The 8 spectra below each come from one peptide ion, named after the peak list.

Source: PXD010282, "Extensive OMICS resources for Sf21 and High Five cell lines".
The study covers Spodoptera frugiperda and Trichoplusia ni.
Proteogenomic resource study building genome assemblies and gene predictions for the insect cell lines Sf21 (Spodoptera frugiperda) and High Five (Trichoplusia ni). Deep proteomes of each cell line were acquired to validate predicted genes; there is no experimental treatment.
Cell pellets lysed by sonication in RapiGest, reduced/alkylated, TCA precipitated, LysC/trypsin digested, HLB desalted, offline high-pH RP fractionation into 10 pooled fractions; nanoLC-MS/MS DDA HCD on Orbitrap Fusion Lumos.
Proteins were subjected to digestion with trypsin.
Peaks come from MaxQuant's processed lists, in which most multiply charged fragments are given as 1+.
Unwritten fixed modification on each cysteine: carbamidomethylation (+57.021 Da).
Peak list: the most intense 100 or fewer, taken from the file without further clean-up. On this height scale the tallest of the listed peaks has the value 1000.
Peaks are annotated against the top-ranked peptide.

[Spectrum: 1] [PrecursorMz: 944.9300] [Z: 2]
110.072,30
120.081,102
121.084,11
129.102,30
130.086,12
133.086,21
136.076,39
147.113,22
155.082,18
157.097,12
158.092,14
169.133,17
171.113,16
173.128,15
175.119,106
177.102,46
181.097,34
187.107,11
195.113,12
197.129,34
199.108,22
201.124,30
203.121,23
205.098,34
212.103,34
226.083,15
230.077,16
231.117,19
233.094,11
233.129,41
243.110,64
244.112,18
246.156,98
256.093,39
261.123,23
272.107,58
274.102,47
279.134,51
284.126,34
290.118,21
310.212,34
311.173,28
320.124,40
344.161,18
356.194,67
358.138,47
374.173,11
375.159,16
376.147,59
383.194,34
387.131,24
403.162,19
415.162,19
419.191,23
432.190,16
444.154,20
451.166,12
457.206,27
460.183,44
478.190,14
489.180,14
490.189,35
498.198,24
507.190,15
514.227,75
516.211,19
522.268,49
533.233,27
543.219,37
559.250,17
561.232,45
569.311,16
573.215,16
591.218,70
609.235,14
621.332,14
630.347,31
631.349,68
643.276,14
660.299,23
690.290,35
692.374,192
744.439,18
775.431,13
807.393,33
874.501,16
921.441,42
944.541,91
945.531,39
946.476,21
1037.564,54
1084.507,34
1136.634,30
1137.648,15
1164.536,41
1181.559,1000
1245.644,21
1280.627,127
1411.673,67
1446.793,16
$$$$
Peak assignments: 175.119 -> y1+, 246.156 -> y2+, 522.268 -> y4+, 621.332 -> y5+, 692.374 -> y6+, 807.393 -> y7+, 921.441 -> y8+, 1084.507 -> y9+, 1181.559 -> y10+, 1280.627 -> y11+, 1411.673 -> y12+, 205.098 -> b2+, 320.124 -> b3+, 478.190 -> b5+, 609.235 -> b6+, 158.092 -> y1-NH3+, 1164.536 -> y10-NH3+, 460.183 -> b5-H2O+, 591.218 -> b6-H2O+, 690.290 -> b7-H2O+, 177.102 -> a2+, 169.133 -> internal-VP-CO, 171.113 -> internal-AV, 197.129 -> internal-VP, 203.121 -> internal-MV-CO, 230.077 -> internal-ND, 231.117 -> internal-MV, 233.094 -> internal-TM, 233.129 -> internal-PY-CO, 256.093 -> internal-DGT-H2O, 261.123 -> internal-PY, 272.107 -> internal-GTM-H2O, 274.102 -> internal-DGT, 290.118 -> internal-GTM, 561.232 -> internal-PYNDA, 660.299 -> internal-PYNDAV, 120.081 -> immonium F, 136.076 -> immonium Y, 121.084 -> immonium F isotope
Match: GFDGTMVPYNDAVFEAR
Estimated probability: 0.99
Other candidates: none

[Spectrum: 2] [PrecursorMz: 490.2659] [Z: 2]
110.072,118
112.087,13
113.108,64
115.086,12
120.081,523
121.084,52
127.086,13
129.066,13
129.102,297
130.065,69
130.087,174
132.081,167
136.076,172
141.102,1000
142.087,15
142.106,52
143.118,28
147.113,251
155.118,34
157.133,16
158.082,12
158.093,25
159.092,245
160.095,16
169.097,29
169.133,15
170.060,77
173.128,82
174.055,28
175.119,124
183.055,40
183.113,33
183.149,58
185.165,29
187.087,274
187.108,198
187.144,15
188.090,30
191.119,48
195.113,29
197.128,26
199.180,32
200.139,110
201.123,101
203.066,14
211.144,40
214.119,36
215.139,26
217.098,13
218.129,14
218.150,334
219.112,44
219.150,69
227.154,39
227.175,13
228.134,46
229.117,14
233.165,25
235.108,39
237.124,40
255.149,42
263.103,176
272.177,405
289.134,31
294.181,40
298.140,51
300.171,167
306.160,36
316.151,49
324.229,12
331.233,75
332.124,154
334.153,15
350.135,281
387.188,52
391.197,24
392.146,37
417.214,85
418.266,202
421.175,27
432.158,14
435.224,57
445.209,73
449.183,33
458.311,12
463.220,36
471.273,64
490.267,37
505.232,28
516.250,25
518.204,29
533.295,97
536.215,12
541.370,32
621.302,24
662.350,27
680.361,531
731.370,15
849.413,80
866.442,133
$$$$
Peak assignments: 147.113 -> y1+, 218.150 -> y2+, 331.233 -> y3+, 418.266 -> y4+, 533.295 -> y5+, 680.361 -> y6+, 866.442 -> y7+, 300.171 -> b2+, 129.102 -> y1-H2O+, 130.087 -> y1-NH3+, 200.139 -> y2-H2O+, 201.123 -> y2-NH3+, 662.350 -> y6-H2O+, 849.413 -> y7-NH3+, 272.177 -> a2+, 490.267 -> precursor++, 298.140 -> internal-DSI-H2O, 316.151 -> internal-DSI, 332.124 -> internal-FDS-H2O, 350.135 -> internal-FDS, 387.188 -> internal-DSIA, 449.183 -> internal-WFD, 463.220 -> internal-FDSI, 536.215 -> internal-WFDS, 120.081 -> immonium F, 159.092 -> immonium W, 121.084 -> immonium F isotope, 160.095 -> immonium W isotope
Match: LWFDSIAK
Estimated probability: 0.99
Other candidates: none

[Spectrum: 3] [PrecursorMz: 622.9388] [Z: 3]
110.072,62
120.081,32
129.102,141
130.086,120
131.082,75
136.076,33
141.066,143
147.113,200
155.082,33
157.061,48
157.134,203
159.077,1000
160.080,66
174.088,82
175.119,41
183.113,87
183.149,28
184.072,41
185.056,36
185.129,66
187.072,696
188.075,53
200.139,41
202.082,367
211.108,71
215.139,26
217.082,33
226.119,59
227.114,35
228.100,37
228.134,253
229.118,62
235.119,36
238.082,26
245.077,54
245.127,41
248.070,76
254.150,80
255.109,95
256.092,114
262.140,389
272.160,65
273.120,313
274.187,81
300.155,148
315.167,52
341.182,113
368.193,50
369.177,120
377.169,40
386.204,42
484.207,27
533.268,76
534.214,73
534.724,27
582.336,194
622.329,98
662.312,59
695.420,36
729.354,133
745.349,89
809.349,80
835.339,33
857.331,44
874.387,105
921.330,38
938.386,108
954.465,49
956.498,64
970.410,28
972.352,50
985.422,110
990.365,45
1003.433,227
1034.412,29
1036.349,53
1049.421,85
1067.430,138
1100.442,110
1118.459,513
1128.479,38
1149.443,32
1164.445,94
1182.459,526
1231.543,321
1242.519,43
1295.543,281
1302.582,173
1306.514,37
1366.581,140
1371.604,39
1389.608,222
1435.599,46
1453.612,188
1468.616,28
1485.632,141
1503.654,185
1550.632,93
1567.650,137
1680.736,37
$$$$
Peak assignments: 147.113 -> y1+, 262.140 -> y2+, 377.169 -> y3+, 533.268 -> y4+, 662.312 -> y5+, 809.349 -> y6+, 938.386 -> y7+, 1067.430 -> y8+, 534.214 -> y8++, 1182.459 -> y9+, 1295.543 -> y10+, 1366.581 -> y11+, 1453.612 -> y12+, 1567.650 -> y13+, 1680.736 -> y14+, 187.072 -> b2+, 300.155 -> b3+, 129.102 -> y1-H2O+, 130.086 -> y1-NH3+, 745.349 -> y6-CH4SO+, 874.387 -> y7-CH4SO+, 1003.433 -> y8-CH4SO+, 1049.421 -> y8-H2O+, 1118.459 -> y9-CH4SO+, 1164.445 -> y9-H2O+, 1231.543 -> y10-CH4SO+, 1302.582 -> y11-CH4SO+, 1389.608 -> y12-CH4SO+, 1435.599 -> y12-H2O+, 1503.654 -> y13-CH4SO+, 1550.632 -> y13-NH3+, 484.207 -> b5-NH3+, 159.077 -> a2+, 272.160 -> a3+, 157.134 -> internal-AL-CO, 174.088 -> internal-NS-CO, 184.072 -> internal-NS-H2O, 185.129 -> internal-AL, 200.139 -> internal-LN-CO, 202.082 -> internal-NS, 217.082 -> internal-DE-CO, 228.134 -> internal-LN, 229.118 -> internal-ID, 245.077 -> internal-DE, 255.109 -> internal-NSA-H2O, 273.120 -> internal-NSA, 315.167 -> internal-LNS, 386.204 -> internal-ALNS, 160.080 -> a2+ isotope, 188.075 -> b2+ isotope
Match: DALNSAIDEEM(ox)ERDDK
Estimated probability: 0.99
Other candidates: none

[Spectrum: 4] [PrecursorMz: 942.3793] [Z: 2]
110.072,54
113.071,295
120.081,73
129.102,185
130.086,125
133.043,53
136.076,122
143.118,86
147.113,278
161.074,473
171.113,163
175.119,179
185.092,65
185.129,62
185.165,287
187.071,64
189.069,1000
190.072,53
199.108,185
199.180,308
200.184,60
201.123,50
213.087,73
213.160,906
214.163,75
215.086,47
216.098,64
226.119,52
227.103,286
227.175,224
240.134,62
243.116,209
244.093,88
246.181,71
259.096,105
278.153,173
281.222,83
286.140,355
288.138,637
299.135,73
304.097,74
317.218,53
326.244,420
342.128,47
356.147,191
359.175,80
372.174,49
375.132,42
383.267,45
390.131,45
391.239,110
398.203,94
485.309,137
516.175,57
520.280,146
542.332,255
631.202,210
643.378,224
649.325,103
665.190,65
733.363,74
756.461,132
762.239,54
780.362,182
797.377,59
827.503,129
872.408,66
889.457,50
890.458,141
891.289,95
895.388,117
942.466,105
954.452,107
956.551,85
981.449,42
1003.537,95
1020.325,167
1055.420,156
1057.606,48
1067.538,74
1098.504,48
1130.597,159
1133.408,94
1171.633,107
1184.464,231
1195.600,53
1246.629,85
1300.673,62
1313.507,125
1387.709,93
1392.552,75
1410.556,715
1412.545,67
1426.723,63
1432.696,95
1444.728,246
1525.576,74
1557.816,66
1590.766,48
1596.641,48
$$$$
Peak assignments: 147.113 -> y1+, 278.153 -> y2+, 391.239 -> y3+, 520.280 -> y4+, 649.325 -> y5+, 780.362 -> y6+, 895.388 -> y7+, 1055.420 -> y8+, 1184.464 -> y9+, 1313.507 -> y10+, 1410.556 -> y11+, 1525.576 -> y12+, 189.069 -> b2+, 288.138 -> b3+, 359.175 -> b4+, 129.102 -> y1-H2O+, 130.086 -> y1-NH3+, 1392.552 -> y11-H2O+, 161.074 -> a2+, 286.140 -> internal-VAD, 342.128 -> internal-DPE, 356.147 -> internal-PEE, 372.174 -> internal-EEL, 390.131 -> internal-MEE, 516.175 -> internal-PEEC, 631.202 -> internal-PEECD, 762.239 -> internal-PEECDM, 133.043 -> immonium C(cam), 190.072 -> b2+ isotope
Match: GMVADPEECDMEELMK
Estimated probability: 0.99
Other candidates: none

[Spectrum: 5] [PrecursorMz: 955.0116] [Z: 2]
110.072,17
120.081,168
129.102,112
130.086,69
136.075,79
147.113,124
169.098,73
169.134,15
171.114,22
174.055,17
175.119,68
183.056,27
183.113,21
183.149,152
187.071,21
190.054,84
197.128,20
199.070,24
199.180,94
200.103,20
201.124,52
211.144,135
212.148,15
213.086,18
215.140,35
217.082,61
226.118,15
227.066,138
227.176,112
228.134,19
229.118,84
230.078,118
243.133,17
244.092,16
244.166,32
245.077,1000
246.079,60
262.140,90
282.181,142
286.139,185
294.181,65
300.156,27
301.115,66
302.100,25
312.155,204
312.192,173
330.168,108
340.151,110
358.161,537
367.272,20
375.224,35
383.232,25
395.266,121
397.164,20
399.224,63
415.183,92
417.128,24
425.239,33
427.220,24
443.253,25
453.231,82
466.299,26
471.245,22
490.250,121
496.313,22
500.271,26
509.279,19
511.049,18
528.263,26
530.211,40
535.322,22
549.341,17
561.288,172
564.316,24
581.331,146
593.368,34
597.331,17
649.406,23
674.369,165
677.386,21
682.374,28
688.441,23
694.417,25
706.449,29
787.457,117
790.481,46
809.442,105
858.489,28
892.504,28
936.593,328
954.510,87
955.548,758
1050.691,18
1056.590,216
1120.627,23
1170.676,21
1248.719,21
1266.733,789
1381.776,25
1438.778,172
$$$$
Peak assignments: 147.113 -> y1+, 262.140 -> y2+, 375.224 -> y3+, 490.250 -> y4+, 561.288 -> y5+, 674.369 -> y6+, 787.457 -> y7+, 858.489 -> y8+, 1056.590 -> y10+, 1266.733 -> y12+, 1438.778 -> y14+, 245.077 -> b2+, 358.161 -> b3+, 471.245 -> b4+, 528.263 -> b5+, 129.102 -> y1-H2O+, 130.086 -> y1-NH3+, 1248.719 -> y12-H2O+, 682.374 -> y13-H2O++, 227.066 -> b2-H2O+, 340.151 -> b3-H2O+, 453.231 -> b4-H2O+, 217.082 -> a2+, 330.168 -> a3+, 443.253 -> a4+, 500.271 -> a5+, 169.098 -> internal-PA, 171.114 -> internal-LG, 183.149 -> internal-PL-CO, 187.071 -> internal-AD, 197.128 -> internal-LT-H2O, 199.180 -> internal-IL-CO, 201.124 -> internal-DI-CO, 211.144 -> internal-PL, 213.086 -> internal-DP, 215.140 -> internal-LT, 227.176 -> internal-IL, 229.118 -> internal-DI, 282.181 -> internal-PAL, 286.139 -> internal-LGD, 294.181 -> internal-PLT-H2O, 300.156 -> internal-LAD, 312.192 -> internal-PLT, 383.232 -> internal-LTPA, 395.266 -> internal-PALL, 399.224 -> internal-DILG, 415.183 -> internal-ADLD, 427.220 -> internal-DPLT, 581.331 -> internal-PALLAD, 593.368 -> internal-PLTPAL, 212.148 -> internal-PL isotope, 246.079 -> b2+ isotope
Match: EDILGDPLTPALLADLDK
Estimated probability: 0.99
Other candidates: none

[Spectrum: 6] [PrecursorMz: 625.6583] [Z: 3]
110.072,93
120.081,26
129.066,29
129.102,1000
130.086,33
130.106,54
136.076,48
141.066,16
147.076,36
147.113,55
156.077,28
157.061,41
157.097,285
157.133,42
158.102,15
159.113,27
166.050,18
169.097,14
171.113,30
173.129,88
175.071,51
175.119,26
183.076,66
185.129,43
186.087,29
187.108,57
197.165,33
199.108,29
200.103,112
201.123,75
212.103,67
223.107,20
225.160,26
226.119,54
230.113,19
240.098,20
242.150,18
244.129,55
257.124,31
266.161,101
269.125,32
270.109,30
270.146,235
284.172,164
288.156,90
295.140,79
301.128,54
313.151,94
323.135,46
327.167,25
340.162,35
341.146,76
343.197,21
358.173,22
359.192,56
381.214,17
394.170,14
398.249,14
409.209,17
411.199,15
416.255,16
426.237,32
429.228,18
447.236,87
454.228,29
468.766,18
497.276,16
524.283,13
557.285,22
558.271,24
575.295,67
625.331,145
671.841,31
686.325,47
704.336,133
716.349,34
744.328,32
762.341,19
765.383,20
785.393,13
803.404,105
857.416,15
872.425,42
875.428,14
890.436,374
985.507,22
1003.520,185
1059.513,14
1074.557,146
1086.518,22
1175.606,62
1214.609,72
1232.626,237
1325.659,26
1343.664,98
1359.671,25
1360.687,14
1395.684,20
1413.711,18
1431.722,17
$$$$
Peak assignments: 147.113 -> y1+, 284.172 -> y2+, 447.236 -> y3+, 575.295 -> y4+, 704.336 -> y5+, 803.404 -> y6+, 890.436 -> y7+, 1003.520 -> y8+, 1074.557 -> y9+, 1175.606 -> y10+, 1232.626 -> y11+, 1431.722 -> y13+, 157.097 -> b2+, 244.129 -> b3+, 130.086 -> y1-NH3+, 266.161 -> y2-H2O+, 429.228 -> y3-H2O+, 557.285 -> y4-H2O+, 558.271 -> y4-NH3+, 686.325 -> y5-H2O+, 785.393 -> y6-H2O+, 872.425 -> y7-H2O+, 985.507 -> y8-H2O+, 1214.609 -> y11-H2O+, 1343.664 -> y12-NH3+, 671.841 -> y12-H2O++, 1413.711 -> y13-H2O+, 226.119 -> b3-H2O+, 313.151 -> b4-H2O+, 426.237 -> b5-H2O+, 497.276 -> b6-H2O+, 129.102 -> a2+, 147.076 -> internal-SS-CO, 157.061 -> internal-SS-H2O, 157.133 -> internal-LA-CO, 159.113 -> internal-VS-CO, 169.097 -> internal-VS-H2O, 173.129 -> internal-SL-CO, 175.071 -> internal-SS, 185.129 -> internal-LA, 186.087 -> internal-QG, 187.108 -> internal-VS, 200.103 -> internal-AQ, 201.123 -> internal-SL, 212.103 -> internal-GTA-H2O, 230.113 -> internal-GTA, 257.124 -> internal-AQG, 270.146 -> internal-SSL-H2O, 288.156 -> internal-SSL, 301.128 -> internal-YH, 343.197 -> internal-GTAL, 358.173 -> internal-AQGT, 359.192 -> internal-SSLA, 110.072 -> immonium H, 136.076 -> immonium Y, 130.106 -> a2+ isotope, 158.102 -> b2+ isotope
Match: GVSSLAQGTALSVEQYHK
Estimated probability: 0.99
Other candidates: none

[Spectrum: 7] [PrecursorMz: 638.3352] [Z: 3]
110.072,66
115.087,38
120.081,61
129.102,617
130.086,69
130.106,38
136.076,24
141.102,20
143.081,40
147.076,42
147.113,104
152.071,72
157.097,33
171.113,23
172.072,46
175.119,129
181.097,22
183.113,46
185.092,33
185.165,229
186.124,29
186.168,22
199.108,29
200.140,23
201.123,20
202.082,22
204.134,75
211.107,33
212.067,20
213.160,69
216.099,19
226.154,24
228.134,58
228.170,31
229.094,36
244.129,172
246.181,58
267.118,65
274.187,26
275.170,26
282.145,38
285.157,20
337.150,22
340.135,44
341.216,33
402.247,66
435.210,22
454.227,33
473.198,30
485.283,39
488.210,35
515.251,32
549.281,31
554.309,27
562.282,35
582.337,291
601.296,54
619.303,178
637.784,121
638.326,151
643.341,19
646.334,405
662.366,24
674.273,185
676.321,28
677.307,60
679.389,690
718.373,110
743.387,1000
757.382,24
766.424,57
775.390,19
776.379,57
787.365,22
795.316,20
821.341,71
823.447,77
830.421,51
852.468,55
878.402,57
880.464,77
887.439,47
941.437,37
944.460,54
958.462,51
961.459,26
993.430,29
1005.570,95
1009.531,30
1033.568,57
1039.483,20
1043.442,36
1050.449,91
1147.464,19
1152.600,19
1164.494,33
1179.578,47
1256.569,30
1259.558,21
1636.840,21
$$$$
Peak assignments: 175.119 -> y1+, 274.187 -> y2+, 402.247 -> y4+, 549.281 -> y5+, 646.334 -> y6+, 743.387 -> y7+, 830.421 -> y8+, 887.439 -> y9+, 944.460 -> y10+, 213.160 -> b2+, 485.283 -> y5-CH4SO+, 582.337 -> y6-CH4SO+, 679.389 -> y7-CH4SO+, 766.424 -> y8-CH4SO+, 823.447 -> y9-CH4SO+, 880.464 -> y10-CH4SO+, 1256.569 -> y13-NH3+, 1636.840 -> y17-CH4SO+, 1009.531 -> b10-NH3+, 1152.600 -> b12-H2O+, 776.379 -> b16-NH3++, 185.165 -> a2+, 202.082 -> internal-GGS, 228.134 -> internal-GAV, 229.094 -> internal-NGG, 282.145 -> internal-SPP, 186.168 -> a2+ isotope
Match: LVKPTTTNNGGSPPM(ox)GAVR
Estimated probability: 0.99
Other candidates: none

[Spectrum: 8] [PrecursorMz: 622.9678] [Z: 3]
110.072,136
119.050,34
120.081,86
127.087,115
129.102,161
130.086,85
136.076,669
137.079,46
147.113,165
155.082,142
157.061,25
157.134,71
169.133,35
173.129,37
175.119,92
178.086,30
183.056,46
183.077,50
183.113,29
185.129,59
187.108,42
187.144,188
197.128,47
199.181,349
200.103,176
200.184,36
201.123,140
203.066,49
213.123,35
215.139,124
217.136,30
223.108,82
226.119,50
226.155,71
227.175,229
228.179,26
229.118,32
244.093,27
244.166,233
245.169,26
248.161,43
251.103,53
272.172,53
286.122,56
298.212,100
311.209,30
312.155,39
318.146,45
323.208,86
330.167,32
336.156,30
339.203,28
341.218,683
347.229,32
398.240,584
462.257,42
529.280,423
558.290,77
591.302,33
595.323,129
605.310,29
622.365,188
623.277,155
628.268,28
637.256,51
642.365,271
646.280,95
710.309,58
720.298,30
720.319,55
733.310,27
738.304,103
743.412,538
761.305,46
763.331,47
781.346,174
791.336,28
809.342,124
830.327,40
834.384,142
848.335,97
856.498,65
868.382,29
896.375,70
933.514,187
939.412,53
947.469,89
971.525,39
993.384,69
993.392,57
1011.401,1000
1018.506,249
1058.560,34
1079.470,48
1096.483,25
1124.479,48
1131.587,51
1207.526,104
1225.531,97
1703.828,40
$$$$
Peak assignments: 147.113 -> y1+, 244.166 -> y2+, 341.218 -> y3+, 398.240 -> y4+, 529.280 -> y5+, 642.365 -> y6+, 743.412 -> y7+, 856.498 -> y8+, 971.525 -> y9+, 1058.560 -> y10+, 1703.828 -> y16+, 251.103 -> b2+, 637.256 -> b5+, 738.304 -> b6+, 809.342 -> b7+, 896.375 -> b8+, 1011.401 -> b9+, 1124.479 -> b10+, 1225.531 -> b11+, 129.102 -> y1-H2O+, 130.086 -> y1-NH3+, 226.155 -> y2-H2O+, 323.208 -> y3-H2O+, 720.298 -> b6-H2O+, 791.336 -> b7-H2O+, 993.392 -> b9-H2O+, 1207.526 -> b11-H2O+, 223.108 -> a2+, 710.309 -> a6+, 781.346 -> a7+, 868.382 -> a8+, 127.087 -> internal-GP-CO, 155.082 -> internal-GP, 187.144 -> internal-IT-CO, 197.128 -> internal-IT-H2O, 201.123 -> internal-DI-CO, 203.066 -> internal-SD, 215.139 -> internal-IT, 229.118 -> internal-DI, 286.122 -> internal-MGP, 312.155 -> internal-DIT-H2O, 330.167 -> internal-DIT, 136.076 -> immonium Y, 137.079 -> immonium Y isotope, 245.169 -> y2+ isotope
Match: YSDRDTASDITLMGPPK
Estimated probability: 0.99
Other candidates: none